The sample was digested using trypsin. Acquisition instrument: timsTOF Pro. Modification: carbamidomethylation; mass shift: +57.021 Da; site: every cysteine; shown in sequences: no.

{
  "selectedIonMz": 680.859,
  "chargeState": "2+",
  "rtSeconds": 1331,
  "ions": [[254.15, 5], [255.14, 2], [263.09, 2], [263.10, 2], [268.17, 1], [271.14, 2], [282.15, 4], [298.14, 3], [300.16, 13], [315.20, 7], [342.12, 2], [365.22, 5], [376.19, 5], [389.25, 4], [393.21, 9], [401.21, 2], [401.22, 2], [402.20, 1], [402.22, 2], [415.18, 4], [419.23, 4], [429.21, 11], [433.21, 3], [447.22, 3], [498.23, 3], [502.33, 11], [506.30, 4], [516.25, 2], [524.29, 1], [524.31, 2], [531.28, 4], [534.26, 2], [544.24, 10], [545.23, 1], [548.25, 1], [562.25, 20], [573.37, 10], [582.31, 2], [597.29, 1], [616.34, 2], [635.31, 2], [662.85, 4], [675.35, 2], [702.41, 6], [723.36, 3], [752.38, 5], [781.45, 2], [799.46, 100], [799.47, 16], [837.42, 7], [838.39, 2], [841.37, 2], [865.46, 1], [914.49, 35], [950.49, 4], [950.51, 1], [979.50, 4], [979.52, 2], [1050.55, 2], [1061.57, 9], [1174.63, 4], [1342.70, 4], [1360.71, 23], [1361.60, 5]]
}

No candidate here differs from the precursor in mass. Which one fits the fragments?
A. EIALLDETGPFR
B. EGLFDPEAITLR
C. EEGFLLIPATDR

The answer is B.

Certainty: high
Labelled peaks: b3-H2O at 282.15, internal PEA at 298.14, b3 at 300.16, y3 at 389.25, a4 at 419.23, b4-H2O at 429.21, internal GLFD at 433.21, b4 at 447.22, y4 at 502.33, y9(2+) at 531.28, a5 at 534.26, b5-H2O at 544.24, b5 at 562.25, y5 at 573.37, y11(2+) at 616.34, y6 at 702.41, y7-H2O at 781.45, y7 at 799.47, b8-H2O at 841.37, y8 at 914.49, y9 at 1061.57, y10 at 1174.63, prec at 1360.71